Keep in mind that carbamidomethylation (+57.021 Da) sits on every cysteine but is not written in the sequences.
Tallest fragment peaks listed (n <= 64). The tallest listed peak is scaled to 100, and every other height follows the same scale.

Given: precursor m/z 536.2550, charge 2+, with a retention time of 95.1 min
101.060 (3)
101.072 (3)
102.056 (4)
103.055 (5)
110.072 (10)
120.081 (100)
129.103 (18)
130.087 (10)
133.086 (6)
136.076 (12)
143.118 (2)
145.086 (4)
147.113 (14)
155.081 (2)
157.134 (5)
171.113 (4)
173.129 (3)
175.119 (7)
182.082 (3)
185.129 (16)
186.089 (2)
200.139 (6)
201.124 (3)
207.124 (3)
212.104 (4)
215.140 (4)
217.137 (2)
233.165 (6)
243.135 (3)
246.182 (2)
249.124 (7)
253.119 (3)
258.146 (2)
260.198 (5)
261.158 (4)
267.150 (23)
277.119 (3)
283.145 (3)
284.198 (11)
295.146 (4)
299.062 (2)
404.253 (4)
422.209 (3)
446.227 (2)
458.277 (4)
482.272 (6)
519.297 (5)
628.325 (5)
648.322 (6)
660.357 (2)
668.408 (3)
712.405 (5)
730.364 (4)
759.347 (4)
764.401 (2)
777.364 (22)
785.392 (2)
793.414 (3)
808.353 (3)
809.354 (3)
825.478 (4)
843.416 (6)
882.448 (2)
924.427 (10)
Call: FFEEDGSLK
Certainty: very strong, 99%
Next best: none found
Mods: none
Elemental formula: C49H70N10O17
Calculated monoisotopic mass: 1070.4920 Da
Share of listed intensity explained: 54%
Bonds covered: 6 of 8
Source protein: BRCA1-A complex subunit Abraxas 1 (ABRAXAS1, Q6UWZ7)
Location: 202-210
Precursor neutral mass: 1070.495 Da
Order taken from the database: E4-D5, G6-S7
Explained peaks: 147.113 (y1), 260.198 (y2), 404.253 (y4), 648.322 (y6), 777.364 (y7), 924.427 (y8), 295.146 (b2), 129.103 (y1-H2O), 130.087 (y1-NH3), 759.347 (y7-H2O), 267.150 (a2), 173.129 (internal SL-CO), 201.124 (internal SL), 249.124 (internal FE-CO), 258.146 (internal GSL), 277.119 (internal FE), 102.056 (imm. E), 120.081 (imm. F)

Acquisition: The sample under study is from Homo sapiens. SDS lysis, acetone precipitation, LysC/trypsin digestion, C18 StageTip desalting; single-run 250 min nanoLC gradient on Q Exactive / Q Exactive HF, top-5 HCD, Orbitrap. Sample details: material: cell line; strain: IGROV1. The proteins had been digested by trypsin. The experiment used HCD for fragmentation.